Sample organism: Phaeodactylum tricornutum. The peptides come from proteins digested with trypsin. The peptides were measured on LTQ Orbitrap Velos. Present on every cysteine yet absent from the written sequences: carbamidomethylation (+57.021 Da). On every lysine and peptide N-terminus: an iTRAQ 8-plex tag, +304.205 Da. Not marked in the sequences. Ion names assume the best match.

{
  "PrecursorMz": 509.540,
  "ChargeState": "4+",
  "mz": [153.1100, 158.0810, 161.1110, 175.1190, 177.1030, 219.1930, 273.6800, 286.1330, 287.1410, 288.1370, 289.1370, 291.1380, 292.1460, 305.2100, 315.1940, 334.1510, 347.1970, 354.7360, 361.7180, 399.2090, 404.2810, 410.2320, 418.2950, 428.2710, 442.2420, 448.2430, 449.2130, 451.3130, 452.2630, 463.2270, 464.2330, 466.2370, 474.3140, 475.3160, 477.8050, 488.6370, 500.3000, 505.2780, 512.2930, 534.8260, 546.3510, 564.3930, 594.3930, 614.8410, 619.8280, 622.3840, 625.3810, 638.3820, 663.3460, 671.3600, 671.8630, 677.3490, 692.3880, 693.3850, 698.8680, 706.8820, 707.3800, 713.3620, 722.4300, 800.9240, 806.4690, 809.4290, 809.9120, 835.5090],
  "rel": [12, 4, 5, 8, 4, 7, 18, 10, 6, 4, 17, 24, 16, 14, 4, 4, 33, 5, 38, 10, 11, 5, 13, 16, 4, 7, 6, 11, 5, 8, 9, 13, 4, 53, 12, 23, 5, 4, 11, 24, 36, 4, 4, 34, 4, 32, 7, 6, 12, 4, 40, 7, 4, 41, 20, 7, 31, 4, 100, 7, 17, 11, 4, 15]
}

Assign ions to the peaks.
175.1190 y1 +R
354.7360 y3^2 +TK
428.2710 y4^2 +F
477.8050 y5^2 +V
534.8260 y6^2 +N
614.8410 y7^2 +C
410.2320 y7^3
671.8630 y8^2 +N
448.2430 y8^3
707.3800 y9^2 +A
809.4290 y11^2 +GF
418.2950 b1 +L
475.3160 b2 +G
622.3840 b3 +F
663.3460 y8-17^2
698.8680 y9-17^2
594.3930 a3
505.2780 p-17^4
305.2100 whole tag

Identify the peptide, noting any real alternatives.
#1 LGFANCNVFTKR - 99%

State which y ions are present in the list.
y1, y3, y4, y5, y6, y7, y8, y9 and y11.

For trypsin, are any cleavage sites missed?
Total missed: 1 (after K11).

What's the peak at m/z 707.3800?
Identity of m/z 707.3800: y9^2 - the last 9 residues (ANCNVFTKR), charge 2+.

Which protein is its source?
Uncharacterized protein (PTTT1_LOCUS32615, A0A8J9SQL0), residues 43 to 54.